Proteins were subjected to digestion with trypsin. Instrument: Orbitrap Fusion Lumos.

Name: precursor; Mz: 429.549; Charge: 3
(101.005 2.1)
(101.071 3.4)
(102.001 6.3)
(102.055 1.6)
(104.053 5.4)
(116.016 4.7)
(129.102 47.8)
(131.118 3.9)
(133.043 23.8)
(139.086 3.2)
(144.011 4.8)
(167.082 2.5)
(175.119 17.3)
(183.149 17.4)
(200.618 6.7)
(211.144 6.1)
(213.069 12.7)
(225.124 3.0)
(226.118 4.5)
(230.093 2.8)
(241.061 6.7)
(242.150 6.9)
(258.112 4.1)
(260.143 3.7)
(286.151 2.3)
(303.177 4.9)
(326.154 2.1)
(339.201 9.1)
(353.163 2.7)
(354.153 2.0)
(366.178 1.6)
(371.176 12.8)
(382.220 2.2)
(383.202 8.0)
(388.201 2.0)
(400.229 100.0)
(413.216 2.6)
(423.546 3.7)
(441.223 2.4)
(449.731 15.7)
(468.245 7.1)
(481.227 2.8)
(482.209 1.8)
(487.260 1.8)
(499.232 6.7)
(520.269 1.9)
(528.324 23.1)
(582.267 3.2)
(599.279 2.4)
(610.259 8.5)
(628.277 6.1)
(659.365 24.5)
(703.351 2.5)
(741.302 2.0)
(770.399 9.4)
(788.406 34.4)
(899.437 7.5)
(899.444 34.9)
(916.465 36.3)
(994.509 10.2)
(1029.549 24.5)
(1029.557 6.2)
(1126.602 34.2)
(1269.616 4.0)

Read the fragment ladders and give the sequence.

Precursor (3+) at m/z 429.549: neutral mass 1285.625 Da.

y series, C-terminal end first, starting from the mass of water plus a proton (19.018):
y1 175.119: +156.101 = R
y2 303.177: +128.058 = Q
y3 400.229: +97.052 = P
y4 528.324: +128.095 = K
y5 659.365: +131.041 = M
y6 788.406: +129.041 = E
y7 916.465: +128.059 = Q
y8 1029.549: +113.084 = L/I
y9 1126.602: +97.053 = P
Delta mass, final y ion to intact peptide (MH+): 160.03 = C(+57.02)

Beginning at a proton (1.007), read the b ions from the N-terminus:
b ion 371.176: +370.169 = an unresolved gap
b ion 499.232: +128.056 = Q
b ion 628.277: +129.045 = E

C(+57.02)PLQEMKPQR, calculated mass 1285.627 Da, is the peptide that was matched. Telling L from I takes more than these masses.

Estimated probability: 99%
Annotated peaks:
175.119 → y1
303.177 → y2
400.229 → y3
200.618 → y3++
528.324 → y4
659.365 → y5
788.406 → y6
916.465 → y7
1029.549 → y8
1126.602 → y9
371.176 → b3
499.232 → b4
628.277 → b5
286.151 → y2-NH3
382.220 → y3-H2O
383.202 → y3-NH3
770.399 → y6-H2O
899.437 → y7-NH3
449.731 → y7-H2O++
353.163 → b3-H2O
481.227 → b4-H2O
482.209 → b4-NH3
610.259 → b5-H2O
741.302 → b6-H2O
133.043 → a1
230.093 → a2
423.546 → prec-H2O+++
183.149 → int PL-CO
211.144 → int PL
226.118 → int PQ
242.150 → int LQ
260.143 → int MK
339.201 → int PLQ
468.245 → int PLQE
101.071 → imm. Q
102.055 → imm. E
104.053 → imm. M